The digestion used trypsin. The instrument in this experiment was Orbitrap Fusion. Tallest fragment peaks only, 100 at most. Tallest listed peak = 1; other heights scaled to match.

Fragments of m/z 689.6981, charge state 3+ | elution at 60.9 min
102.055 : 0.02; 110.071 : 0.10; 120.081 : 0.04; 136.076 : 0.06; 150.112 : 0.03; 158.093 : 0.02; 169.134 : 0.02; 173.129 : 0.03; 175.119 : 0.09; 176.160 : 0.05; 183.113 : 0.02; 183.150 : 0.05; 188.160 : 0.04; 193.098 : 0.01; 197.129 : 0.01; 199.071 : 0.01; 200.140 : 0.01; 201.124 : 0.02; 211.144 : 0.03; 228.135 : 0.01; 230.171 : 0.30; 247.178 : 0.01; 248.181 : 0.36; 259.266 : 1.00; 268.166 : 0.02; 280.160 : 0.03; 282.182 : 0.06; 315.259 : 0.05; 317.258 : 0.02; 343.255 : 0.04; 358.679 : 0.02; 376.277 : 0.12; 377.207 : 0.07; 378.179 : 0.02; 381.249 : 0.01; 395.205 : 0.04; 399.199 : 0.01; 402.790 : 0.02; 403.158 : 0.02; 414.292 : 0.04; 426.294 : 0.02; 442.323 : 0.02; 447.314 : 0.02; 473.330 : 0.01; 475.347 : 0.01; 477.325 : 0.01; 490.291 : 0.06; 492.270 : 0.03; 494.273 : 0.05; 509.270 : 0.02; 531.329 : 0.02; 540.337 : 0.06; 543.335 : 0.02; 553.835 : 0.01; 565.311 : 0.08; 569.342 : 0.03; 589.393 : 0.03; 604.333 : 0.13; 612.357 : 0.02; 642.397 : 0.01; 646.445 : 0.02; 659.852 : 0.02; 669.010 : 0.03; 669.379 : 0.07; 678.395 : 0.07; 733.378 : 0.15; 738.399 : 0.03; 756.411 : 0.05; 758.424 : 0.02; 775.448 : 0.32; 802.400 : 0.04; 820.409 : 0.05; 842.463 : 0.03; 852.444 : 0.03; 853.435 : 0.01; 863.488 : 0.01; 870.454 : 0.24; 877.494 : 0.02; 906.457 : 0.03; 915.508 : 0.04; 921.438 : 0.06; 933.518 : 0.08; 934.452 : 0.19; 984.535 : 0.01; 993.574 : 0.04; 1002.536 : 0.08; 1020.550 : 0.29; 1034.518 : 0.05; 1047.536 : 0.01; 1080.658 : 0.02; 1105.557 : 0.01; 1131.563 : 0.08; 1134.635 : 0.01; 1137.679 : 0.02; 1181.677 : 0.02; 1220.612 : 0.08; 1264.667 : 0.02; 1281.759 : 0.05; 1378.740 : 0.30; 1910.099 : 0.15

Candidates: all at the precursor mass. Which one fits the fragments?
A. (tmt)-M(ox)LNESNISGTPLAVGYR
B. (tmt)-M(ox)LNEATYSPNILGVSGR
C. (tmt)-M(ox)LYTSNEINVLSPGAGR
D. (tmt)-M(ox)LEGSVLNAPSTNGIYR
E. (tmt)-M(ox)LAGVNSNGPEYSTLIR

(tmt)-M(ox)LNESNISGTPLAVGYR (A). Matching the b and y ions to the spectrum gives 15 for A, 5 for B, 3 for C, 3 for D and 3 for E.

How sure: 0.99
Assignments:
175.119: y1
395.205: y3
494.273: y4
565.311: y5
678.395: y6
775.448: y7
933.518: y9
1020.550: y10
377.207: b1
490.291: b2
604.333: b3
733.378: b4
820.409: b5
934.452: b6
1047.536: b7
158.093: y1-NH3
378.179: y3-NH3
758.424: y7-NH3
915.508: y9-H2O
1002.536: y10-H2O
426.294: b2-CH4SO
540.337: b3-CH4SO
669.379: b4-CH4SO
756.411: b5-CH4SO
802.400: b5-H2O
870.454: b6-CH4SO
906.457: a6
228.135: internal AVG
282.182: internal PLA
381.249: internal PLAV
102.055: immonium E
136.076: immonium Y
230.171: intact tag